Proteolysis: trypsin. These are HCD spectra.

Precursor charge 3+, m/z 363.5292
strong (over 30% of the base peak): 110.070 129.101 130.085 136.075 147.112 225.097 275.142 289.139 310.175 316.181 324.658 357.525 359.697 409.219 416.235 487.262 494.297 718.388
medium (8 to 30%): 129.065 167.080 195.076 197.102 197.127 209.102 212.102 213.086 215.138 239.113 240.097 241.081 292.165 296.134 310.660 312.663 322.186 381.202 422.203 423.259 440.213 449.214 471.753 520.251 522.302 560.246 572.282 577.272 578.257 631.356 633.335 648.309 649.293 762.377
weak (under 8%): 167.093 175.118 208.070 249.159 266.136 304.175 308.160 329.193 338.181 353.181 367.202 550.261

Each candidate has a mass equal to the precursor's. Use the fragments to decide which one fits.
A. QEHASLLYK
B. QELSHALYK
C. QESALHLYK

B; QELSHALYK. Matched b and y ions by option: 4 for A, 9 for B and 4 for C.

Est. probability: 99%
Labelled peaks: y1 (147.112); y2 (310.175); y3 (423.259); y4 (494.297); y5 (631.356); y5(2+) (316.181); y6 (718.388); y6(2+) (359.697); y7(2+) (416.235); y1-18 (129.101); y1-17 (130.085); y2-18 (292.165); y8-18(2+) (471.753); b2-18 (240.097); b2-17 (241.081); b3-18 (353.181); b4-18 (440.213); b5-18 (577.272); b5-17 (578.257); b5-18(2+) (289.139); b6-18 (648.309); b6-17 (649.293); b6-18(2+) (324.658); b7-17 (762.377); b7-18(2+) (381.202); prec-18(3+) (357.525); internal SH-28 (197.102); internal HA (209.102); internal SH (225.097); internal SHA (296.134); internal HAL (322.186); internal LSH (338.181); internal LSHA (409.219); Imm-H (110.070); Imm-Y (136.075)